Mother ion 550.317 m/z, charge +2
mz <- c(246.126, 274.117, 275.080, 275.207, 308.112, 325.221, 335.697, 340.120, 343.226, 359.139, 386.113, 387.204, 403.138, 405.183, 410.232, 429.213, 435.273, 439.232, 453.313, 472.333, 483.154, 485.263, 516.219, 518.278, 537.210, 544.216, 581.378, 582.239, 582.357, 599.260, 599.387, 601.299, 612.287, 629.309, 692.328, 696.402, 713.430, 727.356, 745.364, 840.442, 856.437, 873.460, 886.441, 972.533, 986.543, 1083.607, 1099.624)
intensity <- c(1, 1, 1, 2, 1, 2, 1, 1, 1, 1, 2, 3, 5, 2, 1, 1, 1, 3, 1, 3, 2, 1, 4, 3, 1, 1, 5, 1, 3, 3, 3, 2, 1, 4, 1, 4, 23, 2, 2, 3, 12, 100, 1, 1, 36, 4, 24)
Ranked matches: {"IIC[Carbamidomethyl]NQPVKK": "99%"}
Formula: C48H86N14O13S | Calculated mass: 1098.6220 Da | Bonds covered: 6 of 8 | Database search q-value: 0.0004 | From protein: KUNITZ5 (Spint5, Q32ZM2) | Organism: Mus musculus
Fragment matches: y2 (275.207), y5 (599.387), y6 (713.430), y7 (873.460), y8 (986.543), b3 (387.204), b5 (629.309), y5-NH3 (582.357), y6-NH3 (696.402), y7-NH3 (856.437), y8-NH3²⁺ (485.263), precursor (1099.624), int C[Carbamidomethyl]N (275.080), int PVK (325.221), int C[Carbamidomethyl]NQ (403.138), int NQPV (439.232), int IC[Carbamidomethyl]NQ (516.219)

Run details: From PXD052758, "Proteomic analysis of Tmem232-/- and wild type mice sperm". Source organism: Mus musculus. Sample details: material: sperm from caudal epididymis; time: 8 weeks old; multiplexed genotypes: Tmem232 knockout and wild type. The protease used was trypsin. What were the spectra measured on? timsTOF Pro. Note that fragments of known charge are reported as if singly charged.